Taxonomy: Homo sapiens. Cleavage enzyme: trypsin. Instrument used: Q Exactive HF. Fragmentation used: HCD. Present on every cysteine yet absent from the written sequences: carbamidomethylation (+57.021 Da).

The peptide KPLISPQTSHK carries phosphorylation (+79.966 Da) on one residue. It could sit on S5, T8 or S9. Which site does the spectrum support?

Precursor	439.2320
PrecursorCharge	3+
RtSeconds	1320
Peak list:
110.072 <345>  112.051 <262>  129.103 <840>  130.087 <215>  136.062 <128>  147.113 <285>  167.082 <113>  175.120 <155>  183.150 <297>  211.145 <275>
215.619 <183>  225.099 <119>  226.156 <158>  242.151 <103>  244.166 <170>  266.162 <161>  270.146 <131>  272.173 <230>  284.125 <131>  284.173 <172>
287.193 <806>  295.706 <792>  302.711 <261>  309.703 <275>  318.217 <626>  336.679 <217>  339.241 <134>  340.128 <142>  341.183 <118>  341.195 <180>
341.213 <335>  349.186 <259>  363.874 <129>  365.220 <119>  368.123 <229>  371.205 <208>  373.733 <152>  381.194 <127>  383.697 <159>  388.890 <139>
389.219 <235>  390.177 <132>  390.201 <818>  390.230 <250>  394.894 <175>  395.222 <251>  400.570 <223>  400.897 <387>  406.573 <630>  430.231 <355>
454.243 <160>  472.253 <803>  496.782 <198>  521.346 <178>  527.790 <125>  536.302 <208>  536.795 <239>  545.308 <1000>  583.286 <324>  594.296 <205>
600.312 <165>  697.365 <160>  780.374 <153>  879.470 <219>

On the basis of y6++ at 349.186, y4 at 472.253 and y5 at 600.312, the site that fits is S5, not T8. The modification must be on S5, not on S9, to fit y6++ at 349.186, y3 at 371.205 and y4 at 472.253. The peptide is KPLIS(ph)PQTSHK; the site is S5.

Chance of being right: 0.99
Peak labels:
  110.072 imm H
  129.103 y1-H2O
  130.087 y1-NH3
  147.113 y1
  226.156 b2
  266.162 y2-H2O
  284.173 y2
  309.703 b6-H3PO4++
  339.241 b3
  349.186 y6++
  371.205 y3
  373.733 b7-H3PO4++
  383.697 y7-H3PO4++
  406.573 precursor-H3PO4+++
  454.243 y4-H2O
  472.253 y4
  496.782 y9-H3PO4++
  521.346 b5-H3PO4
  536.302 b10-H3PO4++
  545.308 y10-H3PO4++
  583.286 y5-NH3
  594.296 y10++
  600.312 y5
  697.365 y6
  879.470 y8-H3PO4